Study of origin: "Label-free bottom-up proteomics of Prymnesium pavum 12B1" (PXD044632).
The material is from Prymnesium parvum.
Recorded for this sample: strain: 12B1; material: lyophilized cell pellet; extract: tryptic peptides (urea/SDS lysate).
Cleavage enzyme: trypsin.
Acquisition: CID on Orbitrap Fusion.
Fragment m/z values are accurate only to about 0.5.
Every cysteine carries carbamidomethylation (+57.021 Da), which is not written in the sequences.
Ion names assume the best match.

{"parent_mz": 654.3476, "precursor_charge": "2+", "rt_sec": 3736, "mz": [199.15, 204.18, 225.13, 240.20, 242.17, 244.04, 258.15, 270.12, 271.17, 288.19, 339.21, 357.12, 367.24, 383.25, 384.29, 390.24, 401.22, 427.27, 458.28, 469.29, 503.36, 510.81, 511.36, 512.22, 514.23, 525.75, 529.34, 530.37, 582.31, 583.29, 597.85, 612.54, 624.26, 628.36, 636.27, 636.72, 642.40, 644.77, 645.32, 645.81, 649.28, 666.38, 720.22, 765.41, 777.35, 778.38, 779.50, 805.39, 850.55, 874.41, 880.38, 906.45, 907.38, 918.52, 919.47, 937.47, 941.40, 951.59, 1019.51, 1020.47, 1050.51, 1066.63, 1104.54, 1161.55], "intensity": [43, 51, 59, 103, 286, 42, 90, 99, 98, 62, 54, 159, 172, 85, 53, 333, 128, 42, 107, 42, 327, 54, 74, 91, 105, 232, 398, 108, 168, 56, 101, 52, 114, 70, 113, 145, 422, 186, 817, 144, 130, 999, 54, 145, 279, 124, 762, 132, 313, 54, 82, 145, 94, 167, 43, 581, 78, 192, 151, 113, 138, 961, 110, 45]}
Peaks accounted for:
| m/z | ion |
|---|---|
| 390.24 | y3 +NTR |
| 503.36 | y4 +I |
| 666.38 | y5 +Y |
| 779.50 | y6 +I |
| 850.55 | y7 +A |
| 951.59 | y8 +T |
| 1066.63 | y9 +D |
| 597.85 | y10^2+ +Q |
| 242.17 | b2 +IQ |
| 357.12 | b3 +D |
| 458.28 | b4 +T |
| 529.34 | b5 +A |
| 642.40 | b6 +I |
| 805.39 | b7 +Y |
| 918.52 | b8 +I |
| 258.15 | y2-H2O |
| 225.13 | b2-NH3 |
| 339.21 | b3-H2O |
| 511.36 | b5-H2O |
| 512.22 | b5-NH3 |
| 645.32 | prec-H2O^2+ |
| 530.37 | b5 iso1 |
| 919.47 | b8 iso1 |
Top hit: IQDTAIYINTR
Reliability: 0.99
Also possible: n/a
PTMs: none; Molecular formula: C57H94N16O19; Precursor mass error: -5.7 ppm; Source protein: Uncharacterized protein (AB1Y20_006965, A0AB34J1V7); Residues: 506-516; Precursor neutral mass: 1306.681 Da; Order not fixed by the main ion series: N9-R11